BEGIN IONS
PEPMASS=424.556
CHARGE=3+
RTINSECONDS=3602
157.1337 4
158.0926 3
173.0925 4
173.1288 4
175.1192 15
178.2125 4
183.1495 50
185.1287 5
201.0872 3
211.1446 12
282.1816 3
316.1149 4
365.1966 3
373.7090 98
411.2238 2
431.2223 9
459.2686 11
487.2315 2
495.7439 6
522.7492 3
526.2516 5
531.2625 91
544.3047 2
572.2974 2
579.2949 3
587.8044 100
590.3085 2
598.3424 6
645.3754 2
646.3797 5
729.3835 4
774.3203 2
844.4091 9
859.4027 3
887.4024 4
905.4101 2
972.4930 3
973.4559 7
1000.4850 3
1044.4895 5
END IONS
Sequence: PLAEDMRGNLR 99%
Mods: none | Elemental formula: C52H90N18O17S | Bonds covered: 7 of 10 | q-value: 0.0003 | Observed mass: 1270.646 Da | Cleavage: one end was not made by the enzyme | Residues the ladder does not order: M6-R7, G8-L10
What each peak is: 587.80 y10²⁺, 373.71 y6²⁺, 531.26 y9²⁺, 183.15 a2, 175.12 y1, 211.14 b2, 459.27 y4, 431.22 y7²⁺, 844.41 y7-NH3, 973.46 y8-NH3, 495.74 y8²⁺, 598.34 y5-NH3, 1044.49 y9-NH3, 526.25 b5, 185.13 internal LA, 729.38 y6-NH3, 173.09 internal AE-CO, 316.11 internal AED, 157.13 internal LA-CO, 365.20 y6-NH3²⁺, 579.29 y10-NH3²⁺, 158.09 y1-NH3, 201.09 internal AE, 522.75 y9-NH3²⁺, 282.18 b3, 411.22 b4, 487.23 y8-NH3²⁺

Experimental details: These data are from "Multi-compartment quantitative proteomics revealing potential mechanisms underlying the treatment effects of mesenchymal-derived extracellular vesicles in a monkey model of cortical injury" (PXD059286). Sample from Macaca mulatta. The sample: material: depleted plasma; health: cortical injury of primary motor cortex; time: 14 days after injury (before second infusion). The enzyme used for digestion was trypsin. Fragment spectra were generated by HCD and measured on Orbitrap Fusion Lumos.